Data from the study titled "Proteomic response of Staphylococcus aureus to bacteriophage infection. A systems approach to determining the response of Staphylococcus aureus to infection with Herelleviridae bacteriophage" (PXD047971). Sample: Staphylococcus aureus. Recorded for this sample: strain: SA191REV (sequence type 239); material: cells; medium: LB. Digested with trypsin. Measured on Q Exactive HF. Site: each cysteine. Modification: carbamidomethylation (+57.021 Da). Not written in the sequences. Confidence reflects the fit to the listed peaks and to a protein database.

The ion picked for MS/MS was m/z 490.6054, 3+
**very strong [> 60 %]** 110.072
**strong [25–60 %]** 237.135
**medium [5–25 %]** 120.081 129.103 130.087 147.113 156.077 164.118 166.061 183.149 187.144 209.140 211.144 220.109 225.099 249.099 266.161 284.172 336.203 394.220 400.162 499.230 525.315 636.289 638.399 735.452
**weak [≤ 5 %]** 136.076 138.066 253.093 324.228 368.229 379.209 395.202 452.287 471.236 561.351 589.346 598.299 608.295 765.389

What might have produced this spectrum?
1. VHVFDHPLIQHK, probability 99%

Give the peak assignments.
imm. H: 110.072
imm. F: 120.081
y1-H2O: 129.103
y1-NH3: 130.087
y1: 147.113
int. PL-CO: 183.149
a2: 209.140
int. PL: 211.144
int. DH-CO: 225.099
b2: 237.135
int. DH: 253.093
y2-H2O: 266.161
y2: 284.172
int. PLI: 324.228
b3: 336.203
y6++: 368.229
int. IQH: 379.209
y3-H2O: 394.220
y3-NH3: 395.202
int. FDH: 400.162
int. PLIQ: 452.287
int. HVFD: 499.230
y4: 525.315
int. PLIQH: 589.346
b5: 598.299
y5: 638.399
y6: 735.452

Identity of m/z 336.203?
m/z 336.203 is labelled b3, which refers to the first 3 residues (VHV), charge 1+.

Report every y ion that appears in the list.
y1, y2, y4, y5 and y6.

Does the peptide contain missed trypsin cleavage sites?
No missed sites.

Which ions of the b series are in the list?
b2, b3 and b5.